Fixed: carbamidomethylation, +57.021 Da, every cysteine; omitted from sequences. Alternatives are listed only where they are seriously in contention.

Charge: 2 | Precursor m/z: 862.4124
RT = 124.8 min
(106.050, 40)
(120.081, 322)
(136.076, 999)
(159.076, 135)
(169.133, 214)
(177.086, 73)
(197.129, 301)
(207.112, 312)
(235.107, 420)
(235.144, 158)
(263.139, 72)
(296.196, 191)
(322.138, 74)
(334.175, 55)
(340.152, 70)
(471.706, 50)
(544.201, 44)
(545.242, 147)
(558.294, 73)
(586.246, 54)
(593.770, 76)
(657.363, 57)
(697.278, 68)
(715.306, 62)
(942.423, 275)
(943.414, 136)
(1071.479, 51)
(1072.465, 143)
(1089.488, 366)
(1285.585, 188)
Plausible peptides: {"LGANDDQLDFPVVYAS": "90%"}
Modifications: none | Monoisotopic mass: 1722.8101 Da | Share of listed intensity explained: 88% | Backbone bonds with an ion: 7 of 15 | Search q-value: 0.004 | Neutral mass: 1722.810 Da | Termini: one end was not made by the enzyme | Residues whose order the peaks leave open: L1-D6, Q7-D9, P11-V12
Fragment assignments:
(106.050, 40) [y(1)]
(120.081, 322) [immonium F]
(136.076, 999) [immonium Y]
(159.076, 135) [y(2)-18]
(169.133, 214) [internal PV-28]
(177.086, 73) [y(2)]
(197.129, 301) [internal PV]
(207.112, 312) [internal YA-28]
(235.107, 420) [internal YA]
(235.144, 158) [internal VY-28]
(263.139, 72) [internal VY]
(296.196, 191) [internal PVV]
(322.138, 74) [y(3)-18]
(334.175, 55) [internal VYA]
(340.152, 70) [y(3)]
(471.706, 50) [none]
(544.201, 44) [none]
(545.242, 147) [none]
(558.294, 73) [none]
(586.246, 54) [b(6)]
(593.770, 76) [none]
(657.363, 57) [none]
(697.278, 68) [b(7)-17]
(715.306, 62) [none]
(942.423, 275) [b(9)]
(943.414, 136) [none]
(1071.479, 51) [b(10)-18]
(1072.465, 143) [b(10)-17]
(1089.488, 366) [b(10)]
(1285.585, 188) [b(12)]

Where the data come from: The proteins were cleaved with trypsin. Instrument: Q Exactive HF (fragmentation by HCD).